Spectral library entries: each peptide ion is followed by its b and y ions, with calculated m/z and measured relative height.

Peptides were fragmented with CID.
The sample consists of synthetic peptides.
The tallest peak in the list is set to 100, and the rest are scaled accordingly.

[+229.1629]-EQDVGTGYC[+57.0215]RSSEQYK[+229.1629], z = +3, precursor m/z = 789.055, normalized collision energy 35
359.213 8 b1
376.276 12 y1
485.756 1 y6²⁺
487.271 5 b2
539.339 9 y2
563.806 2 y7²⁺
602.298 58 b3
643.822 3 y8²⁺
667.398 16 y3
698.330 8 b10²⁺
701.367 10 b4
725.353 9 y9²⁺
741.846 5 b11²⁺
753.864 13 y10²⁺
758.388 28 b5
796.440 2 y4
804.388 2 y11²⁺
832.899 15 y12²⁺
849.883 13 b13²⁺
859.436 4 b6
882.433 100 y13²⁺
883.472 37 y5
913.912 5 b14²⁺
916.457 5 b7
939.946 8 y14²⁺
970.504 10 y6
995.444 8 b15²⁺
1003.976 16 y15²⁺
1079.521 6 b8
1239.551 2 b9
1607.769 2 y11

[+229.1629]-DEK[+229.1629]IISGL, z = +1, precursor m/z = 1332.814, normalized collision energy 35
474.240 4 b2
831.498 64 b3
859.581 17 y6
944.582 91 b4
988.624 76 y7
1057.666 100 b5
1144.698 40 b6
1201.719 27 b7

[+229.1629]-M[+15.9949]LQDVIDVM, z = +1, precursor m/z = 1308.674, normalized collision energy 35
490.290 2 b2
618.348 4 b3
733.375 23 b4
832.444 26 b5
932.476 1 y8
945.528 35 b6
1060.555 89 b7
1159.623 100 b8

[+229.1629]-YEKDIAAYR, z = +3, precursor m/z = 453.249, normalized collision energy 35
175.119 17 y1
240.632 7 y4²⁺
297.174 5 y5²⁺
325.689 7 b3²⁺
338.182 19 y2
354.687 5 y6²⁺
383.203 79 b4²⁺
393.234 17 b1
409.219 46 y3
418.735 20 y7²⁺
439.745 83 b5²⁺
475.263 13 b6²⁺
480.257 100 y4
483.256 6 y8²⁺
510.782 12 b7²⁺
522.276 34 b2
592.313 30 b8²⁺
593.341 48 y5
650.371 29 b3
708.367 20 y6
765.398 14 b4
836.462 1 y7